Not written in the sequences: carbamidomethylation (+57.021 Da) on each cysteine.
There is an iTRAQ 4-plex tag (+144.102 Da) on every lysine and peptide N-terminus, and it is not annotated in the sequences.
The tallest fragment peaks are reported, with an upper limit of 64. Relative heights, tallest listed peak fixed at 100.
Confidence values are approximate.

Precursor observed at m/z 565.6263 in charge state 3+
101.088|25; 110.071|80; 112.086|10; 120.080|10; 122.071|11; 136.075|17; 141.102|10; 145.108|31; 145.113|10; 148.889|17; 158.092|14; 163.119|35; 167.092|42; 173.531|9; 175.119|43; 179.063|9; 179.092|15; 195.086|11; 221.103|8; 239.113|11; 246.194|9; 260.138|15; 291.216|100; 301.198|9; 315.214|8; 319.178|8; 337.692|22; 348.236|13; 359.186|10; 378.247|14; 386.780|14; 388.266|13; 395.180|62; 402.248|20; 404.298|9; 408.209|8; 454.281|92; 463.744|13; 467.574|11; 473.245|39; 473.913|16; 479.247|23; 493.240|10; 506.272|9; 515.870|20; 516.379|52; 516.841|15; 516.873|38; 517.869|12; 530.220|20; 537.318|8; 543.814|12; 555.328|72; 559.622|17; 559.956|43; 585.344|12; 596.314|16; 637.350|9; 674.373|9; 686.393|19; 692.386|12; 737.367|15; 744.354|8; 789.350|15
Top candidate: DEREDITHTYK, confident
Modifications: only the fixed ones
Calculated monoisotopic mass: 1693.8515 Da
Precursor error: +3.3 ppm
From protein: Protein-glutamine gamma-glutamyltransferase 2 (TGM2, P21980)
Protein positions: 434-444
Order not fixed by the main ion series: E2-D5, I6-T7
Marked peaks: 110.071 -> H immonium, 112.086 -> R-NH3 immonium, 136.075 -> Y immonium, 221.103 -> int. TH-H2O, 239.113 -> int. TH, 260.138 -> b1, 291.216 -> y1, 337.692 -> y4-H2O++, 395.180 -> b5++, 454.281 -> y2, 479.247 -> y10+++, 493.240 -> b7-H2O++, 530.220 -> int. ERED, 537.318 -> y3-H2O, 555.328 -> y3, 559.622 -> p-H2O+++, 559.956 -> p-NH3+++, 674.373 -> y4-H2O, 692.386 -> y4, 789.350 -> b5

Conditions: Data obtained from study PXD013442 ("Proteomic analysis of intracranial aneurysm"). The sample is from Homo sapiens. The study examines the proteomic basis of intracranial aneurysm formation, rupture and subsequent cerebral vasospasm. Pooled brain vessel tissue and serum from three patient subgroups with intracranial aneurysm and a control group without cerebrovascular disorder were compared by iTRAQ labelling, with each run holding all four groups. Sample details: material: brain vessel tissue; groups in itraq mix: control and three intracranial aneurysm subgroups (pooled). Digestion protease: trypsin. Spectra were acquired by HCD fragmentation; the instrument was LTQ Orbitrap.